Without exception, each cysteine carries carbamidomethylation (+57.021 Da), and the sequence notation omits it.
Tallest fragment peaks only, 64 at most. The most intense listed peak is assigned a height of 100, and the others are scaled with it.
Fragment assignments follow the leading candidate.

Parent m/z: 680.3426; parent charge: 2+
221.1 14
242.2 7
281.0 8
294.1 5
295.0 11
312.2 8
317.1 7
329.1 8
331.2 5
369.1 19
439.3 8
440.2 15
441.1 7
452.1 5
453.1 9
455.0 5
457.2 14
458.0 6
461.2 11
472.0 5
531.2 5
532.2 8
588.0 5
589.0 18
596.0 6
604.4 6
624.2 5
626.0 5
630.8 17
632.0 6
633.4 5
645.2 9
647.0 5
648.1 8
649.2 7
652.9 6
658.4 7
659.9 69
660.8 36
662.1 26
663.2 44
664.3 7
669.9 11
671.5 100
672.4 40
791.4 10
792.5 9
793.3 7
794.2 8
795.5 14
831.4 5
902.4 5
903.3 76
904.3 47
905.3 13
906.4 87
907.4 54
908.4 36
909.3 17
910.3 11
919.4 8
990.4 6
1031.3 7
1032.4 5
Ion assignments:
- 281.0: b3-H2O
- 329.1: y3-H2O
- 461.2: y4
- 532.2: y5
- 663.2: y6
- 664.3: y6 iso1
- 671.5: p-H2O²⁺
- 791.4: y7
- 902.4: y8-NH3
- 919.4: y8
- 990.4: y9
Best hit: IANAAQQMANATR, very strong, 99%
PTMs: none
Molecular formula: C54H94N20O19S
Precursor mass error: -1.3 ppm
Matched intensity: 20%
Bond coverage: 6 of 12
Measured neutral mass: 1358.671 Da
Order not fixed by the main ion series: I1-A4, N10-R13

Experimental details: Cleavage enzyme: trypsin. Fragmentation: CID. The fragment scans are low resolution (about ±0.5 m/z).